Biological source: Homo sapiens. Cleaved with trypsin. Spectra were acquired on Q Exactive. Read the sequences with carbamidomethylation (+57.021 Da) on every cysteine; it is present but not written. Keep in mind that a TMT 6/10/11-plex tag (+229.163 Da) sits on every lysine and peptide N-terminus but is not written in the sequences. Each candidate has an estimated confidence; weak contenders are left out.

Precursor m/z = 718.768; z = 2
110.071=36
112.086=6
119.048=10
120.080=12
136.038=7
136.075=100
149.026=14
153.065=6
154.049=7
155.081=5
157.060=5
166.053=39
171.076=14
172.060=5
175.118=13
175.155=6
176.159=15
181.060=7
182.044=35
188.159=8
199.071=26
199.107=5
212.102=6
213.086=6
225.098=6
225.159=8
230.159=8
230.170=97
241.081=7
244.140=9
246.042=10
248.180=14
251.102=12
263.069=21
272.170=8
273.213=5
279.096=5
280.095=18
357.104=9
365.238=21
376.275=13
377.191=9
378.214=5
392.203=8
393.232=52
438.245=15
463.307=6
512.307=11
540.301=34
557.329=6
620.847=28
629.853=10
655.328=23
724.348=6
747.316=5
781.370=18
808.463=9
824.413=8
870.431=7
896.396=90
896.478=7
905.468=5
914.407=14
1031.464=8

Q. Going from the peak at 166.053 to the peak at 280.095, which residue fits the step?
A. A gap of 114.042 fits asparagine (N), residue mass 114.043.

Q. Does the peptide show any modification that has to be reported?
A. Modified: yes (phosphorylation on S4 and oxidation on M9).

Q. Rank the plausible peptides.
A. YFDS(ph)GDYNM(ox)
Estimated probability: 85%
Alternatives: YFDSGDY(ph)NM(ox) 15%
These differ only in where the modification sits.

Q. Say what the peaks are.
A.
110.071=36 ?
112.086=6 ?
119.048=10 ?
120.080=12 F immonium
136.038=7 ?
136.075=100 Y immonium
149.026=14 ?
153.065=6 ?
154.049=7 ?
155.081=5 ?
157.060=5 ?
166.053=39 y1
171.076=14 ?
172.060=5 ?
175.118=13 ?
175.155=6 ?
176.159=15 ?
181.060=7 ?
182.044=35 ?
188.159=8 ?
199.071=26 ?
199.107=5 ?
212.102=6 ?
213.086=6 ?
225.098=6 ?
225.159=8 ?
230.159=8 ?
230.170=97 cleaved tag
241.081=7 ?
244.140=9 ?
246.042=10 ?
248.180=14 ?
251.102=12 internal DY-CO
263.069=21 y2-NH3
272.170=8 ?
273.213=5 ?
279.096=5 internal DY
280.095=18 y2
357.104=9 ?
365.238=21 a1
376.275=13 ?
377.191=9 ?
378.214=5 ?
392.203=8 ?
393.232=52 b1
438.245=15 ?
463.307=6 ?
512.307=11 a2
540.301=34 b2
557.329=6 ?
620.847=28 ?
629.853=10 ?
655.328=23 b3
724.348=6 b4-H3PO4
747.316=5 ?
781.370=18 b5-H3PO4
808.463=9 ?
824.413=8 ?
870.431=7 ?
896.396=90 b6-H3PO4
896.478=7 ?
905.468=5 ?
914.407=14 ?
1031.464=8 ?

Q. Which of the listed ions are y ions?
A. y1 and y2.

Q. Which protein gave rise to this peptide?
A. Alpha-endosulfine (ENSA, O43768), residues 64 to 72 (other genes whose proteins hold it: 1).

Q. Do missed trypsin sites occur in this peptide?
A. There are none.

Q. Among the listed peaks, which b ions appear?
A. b1, b2 and b3.